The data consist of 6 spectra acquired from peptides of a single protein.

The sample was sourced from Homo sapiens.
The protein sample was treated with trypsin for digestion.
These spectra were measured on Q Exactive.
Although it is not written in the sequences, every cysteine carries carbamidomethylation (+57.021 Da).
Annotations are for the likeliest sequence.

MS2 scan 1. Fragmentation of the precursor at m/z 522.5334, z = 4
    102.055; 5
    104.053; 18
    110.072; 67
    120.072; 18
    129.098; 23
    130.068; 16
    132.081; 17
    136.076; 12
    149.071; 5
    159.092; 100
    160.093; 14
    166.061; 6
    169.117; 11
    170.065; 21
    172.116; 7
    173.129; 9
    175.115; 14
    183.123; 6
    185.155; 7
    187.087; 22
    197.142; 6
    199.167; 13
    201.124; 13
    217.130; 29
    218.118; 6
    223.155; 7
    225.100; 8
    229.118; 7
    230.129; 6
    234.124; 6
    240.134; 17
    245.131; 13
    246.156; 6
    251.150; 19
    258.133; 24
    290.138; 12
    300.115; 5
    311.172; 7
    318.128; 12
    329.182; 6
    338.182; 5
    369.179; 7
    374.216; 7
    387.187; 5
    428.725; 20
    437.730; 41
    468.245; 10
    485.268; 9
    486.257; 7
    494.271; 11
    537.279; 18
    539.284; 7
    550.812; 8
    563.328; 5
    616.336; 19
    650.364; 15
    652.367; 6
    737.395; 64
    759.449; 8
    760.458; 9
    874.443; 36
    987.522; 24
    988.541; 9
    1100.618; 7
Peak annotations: a1 (102.055); imm. M (104.053); imm. H (110.072); imm. Y (136.076); imm. W (159.092); internal-SL-CO (173.129); internal-SL (201.124); internal-LH-CO (223.155); internal-HS (225.100); internal-EV (229.118); b2-H2O (240.134); internal-MI (245.131); y2 (246.156); internal-LH (251.150); internal-WM (318.128); internal-LHS (338.182); b3-H2O (369.179); y3 (374.216); b3 (387.187); b7++ (428.725); y7++ (437.730); b4-H2O (468.245); y8-H2O++ (485.268); b4 (486.257); y8++ (494.271); y4 (537.279); y9++ (550.812); y10++ (616.336); y5 (650.364); b6-H2O (652.367); y6 (737.395); y7 (874.443); y8 (987.522); y9 (1100.618)
Call: EKEVLAWMILHSLYQAR
Reliability: 99%

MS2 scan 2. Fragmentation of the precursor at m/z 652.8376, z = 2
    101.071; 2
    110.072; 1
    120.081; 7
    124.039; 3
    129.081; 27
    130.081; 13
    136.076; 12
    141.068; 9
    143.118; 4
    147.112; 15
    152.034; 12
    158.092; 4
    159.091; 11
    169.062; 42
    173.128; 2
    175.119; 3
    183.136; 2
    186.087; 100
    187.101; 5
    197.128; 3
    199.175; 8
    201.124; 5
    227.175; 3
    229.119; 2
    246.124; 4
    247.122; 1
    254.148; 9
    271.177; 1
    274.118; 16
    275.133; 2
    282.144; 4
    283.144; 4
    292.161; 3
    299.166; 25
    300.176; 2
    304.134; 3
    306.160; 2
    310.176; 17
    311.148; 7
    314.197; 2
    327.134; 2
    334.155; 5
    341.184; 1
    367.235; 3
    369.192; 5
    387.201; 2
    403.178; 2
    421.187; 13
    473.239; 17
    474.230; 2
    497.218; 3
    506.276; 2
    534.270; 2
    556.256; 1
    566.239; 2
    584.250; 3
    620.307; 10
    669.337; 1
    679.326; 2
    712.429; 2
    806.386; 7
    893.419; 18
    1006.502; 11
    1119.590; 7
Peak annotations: imm. Q (101.071); imm. F (120.081); imm. Y (136.076); y1 (147.112); a2 (158.092); imm. W (159.091); b2-NH3 (169.062); internal-LS-CO (173.128); b2 (186.087); internal-LS (201.124); internal-LL (227.175); internal-SW-CO (246.124); a3 (271.177); internal-SW (274.118); b3-NH3 (282.144); internal-WF-CO (306.160); y2 (310.176); internal-YY (327.134); internal-WF (334.155); internal-LSW-H2O (369.192); internal-LSW (387.201); internal-SWF-H2O (403.178); internal-SWF (421.187); y3 (473.239); internal-WFY (497.218); internal-LSWF (534.270); internal-SWFY (584.250); y4 (620.307); y5 (806.386); y6 (893.419); y7 (1006.502); y8 (1119.590)
Call: GQLLSWFYYK
Reliability: 99%

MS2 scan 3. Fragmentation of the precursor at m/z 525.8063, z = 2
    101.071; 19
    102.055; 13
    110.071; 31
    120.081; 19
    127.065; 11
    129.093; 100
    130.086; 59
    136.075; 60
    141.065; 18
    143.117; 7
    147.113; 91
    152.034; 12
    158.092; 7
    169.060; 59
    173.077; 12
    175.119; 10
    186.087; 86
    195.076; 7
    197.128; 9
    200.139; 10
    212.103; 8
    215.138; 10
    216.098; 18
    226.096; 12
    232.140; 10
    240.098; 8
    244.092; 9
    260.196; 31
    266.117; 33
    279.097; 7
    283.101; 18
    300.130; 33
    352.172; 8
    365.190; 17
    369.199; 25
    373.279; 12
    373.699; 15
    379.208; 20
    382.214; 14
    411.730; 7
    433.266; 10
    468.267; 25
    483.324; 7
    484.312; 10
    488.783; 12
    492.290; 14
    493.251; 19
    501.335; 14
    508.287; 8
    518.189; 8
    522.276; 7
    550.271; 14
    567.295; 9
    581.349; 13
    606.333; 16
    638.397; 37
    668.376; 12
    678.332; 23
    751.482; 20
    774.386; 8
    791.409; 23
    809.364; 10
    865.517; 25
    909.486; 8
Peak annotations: imm. Q (101.071); imm. H (110.071); y1-NH3 (130.086); y1 (147.113); a2 (158.092); b2-NH3 (169.060); b2 (186.087); y2 (260.196); b3-NH3 (283.101); b3 (300.130); internal-NLH (365.190); y3 (373.279); internal-LHQ (379.208); y7++ (433.266); y4-NH3 (484.312); y8-NH3++ (488.783); internal-LHQI (492.290); internal-QNLH (493.251); y4 (501.335); a5 (522.276); b5 (550.271); y5 (638.397); b6 (678.332); y6 (751.482); b7-NH3 (774.386); b7 (791.409); y7 (865.517)
Call: GQNLHQILK
Reliability: 99%

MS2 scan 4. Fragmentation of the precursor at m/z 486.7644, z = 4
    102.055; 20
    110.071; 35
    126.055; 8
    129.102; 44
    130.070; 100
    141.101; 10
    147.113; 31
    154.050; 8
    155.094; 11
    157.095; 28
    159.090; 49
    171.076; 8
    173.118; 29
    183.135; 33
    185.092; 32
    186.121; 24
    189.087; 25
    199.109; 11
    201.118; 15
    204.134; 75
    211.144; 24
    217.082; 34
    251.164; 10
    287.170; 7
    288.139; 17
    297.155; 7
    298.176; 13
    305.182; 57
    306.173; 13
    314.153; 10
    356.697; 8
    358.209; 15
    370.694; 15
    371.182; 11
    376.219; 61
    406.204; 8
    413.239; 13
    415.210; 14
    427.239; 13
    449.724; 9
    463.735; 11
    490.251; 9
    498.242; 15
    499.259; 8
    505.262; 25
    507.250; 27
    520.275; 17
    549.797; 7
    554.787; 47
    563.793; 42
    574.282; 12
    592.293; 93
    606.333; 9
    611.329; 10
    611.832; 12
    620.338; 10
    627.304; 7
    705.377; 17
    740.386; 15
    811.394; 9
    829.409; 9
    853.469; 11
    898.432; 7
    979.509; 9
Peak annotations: imm. E (102.055); imm. H (110.071); y1-H2O (129.102); y1 (147.113); imm. W (159.090); internal-PS (185.092); internal-SE-CO (189.087); y2 (204.134); b2 (211.144); internal-SE (217.082); y3-H2O (287.170); y6-NH3++ (288.139); b3 (298.176); y3 (305.182); y4-H2O (358.209); b7++ (370.694); y4 (376.219); b8++ (427.239); y5 (505.262); b9++ (520.275); b10-H2O++ (554.787); b10++ (563.793); y6-H2O (574.282); y6 (592.293); b11-H2O++ (611.329); b11-H2O++ isotope (611.832); b11++ (620.338); internal-PSPAHH (627.304); y7 (705.377); b7 (740.386); b8 (853.469)
Call: LPSPAHHLWSLLSEATGK
Reliability: 99%

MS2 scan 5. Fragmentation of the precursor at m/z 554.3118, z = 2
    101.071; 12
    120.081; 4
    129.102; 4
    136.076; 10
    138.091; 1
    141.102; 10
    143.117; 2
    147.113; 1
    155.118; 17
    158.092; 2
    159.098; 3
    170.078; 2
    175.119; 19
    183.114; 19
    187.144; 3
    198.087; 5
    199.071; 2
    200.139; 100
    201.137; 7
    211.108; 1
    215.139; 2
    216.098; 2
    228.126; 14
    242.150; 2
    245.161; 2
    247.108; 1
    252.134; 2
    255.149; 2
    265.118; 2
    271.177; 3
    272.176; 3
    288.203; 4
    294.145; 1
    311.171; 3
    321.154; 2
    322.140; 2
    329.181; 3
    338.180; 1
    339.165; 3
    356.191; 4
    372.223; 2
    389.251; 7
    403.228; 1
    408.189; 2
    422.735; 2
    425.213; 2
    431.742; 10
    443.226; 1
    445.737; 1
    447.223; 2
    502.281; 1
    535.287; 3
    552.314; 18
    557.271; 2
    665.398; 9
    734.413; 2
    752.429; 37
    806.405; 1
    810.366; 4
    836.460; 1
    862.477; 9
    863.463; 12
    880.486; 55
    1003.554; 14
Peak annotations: imm. Q (101.071); imm. Y (136.076); y1-NH3 (158.092); y1 (175.119); internal-TI-CO (187.144); internal-QS-H2O (198.087); a2 (200.139); b2-NH3 (211.108); internal-TI (215.139); internal-QS (216.098); internal-IQ (242.150); internal-YT-H2O (247.108); internal-YT (265.118); y2-NH3 (271.177); y2 (288.203); internal-IQS-H2O (311.171); internal-IQS (329.181); b3-H2O (338.180); b3-NH3 (339.165); b3 (356.191); y3-NH3 (372.223); y3 (389.251); b4-H2O (425.213); y7-H2O++ (431.742); b4 (443.226); y4-NH3 (535.287); y4 (552.314); y5 (665.398); y6-H2O (734.413); y6 (752.429); y7-H2O (862.477); y7-NH3 (863.463); y7 (880.486)
Call: NIQSIYTIR
Reliability: 99%

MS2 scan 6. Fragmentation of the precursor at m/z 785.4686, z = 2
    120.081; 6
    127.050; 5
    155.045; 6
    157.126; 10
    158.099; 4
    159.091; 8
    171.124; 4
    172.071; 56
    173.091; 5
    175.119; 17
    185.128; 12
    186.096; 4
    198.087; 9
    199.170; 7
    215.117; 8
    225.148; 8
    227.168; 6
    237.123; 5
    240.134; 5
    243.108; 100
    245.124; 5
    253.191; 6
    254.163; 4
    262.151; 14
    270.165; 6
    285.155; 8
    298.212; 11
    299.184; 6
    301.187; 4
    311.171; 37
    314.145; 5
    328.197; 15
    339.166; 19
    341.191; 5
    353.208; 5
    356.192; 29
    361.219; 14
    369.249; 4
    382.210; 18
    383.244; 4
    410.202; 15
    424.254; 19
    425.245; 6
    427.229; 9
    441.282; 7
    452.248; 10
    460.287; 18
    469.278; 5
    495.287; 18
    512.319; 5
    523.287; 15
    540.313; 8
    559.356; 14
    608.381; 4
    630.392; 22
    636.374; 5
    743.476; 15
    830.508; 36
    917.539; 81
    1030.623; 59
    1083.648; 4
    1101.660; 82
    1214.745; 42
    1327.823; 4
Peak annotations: b2-NH3 (155.045); b2 (172.071); y1 (175.119); internal-AL (185.128); b3 (243.108); y2-NH3 (245.124); y2 (262.151); internal-ALL (298.212); a4 (328.197); b4-NH3 (339.166); b4 (356.192); y3 (361.219); internal-ALLA (369.249); a5 (441.282); b5-NH3 (452.248); y4 (460.287); b5 (469.278); a6 (512.319); b6-NH3 (523.287); b6 (540.313); y5 (559.356); y6 (630.392); b7-NH3 (636.374); y7 (743.476); y8 (830.508); y9 (917.539); y10 (1030.623); y11-H2O (1083.648); y11 (1101.660); y12 (1214.745); y13 (1327.823)
Call: GNALLALSSLAVVVSR
Reliability: 99%

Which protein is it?
Focadhesin (FOCAD, Q5VW36).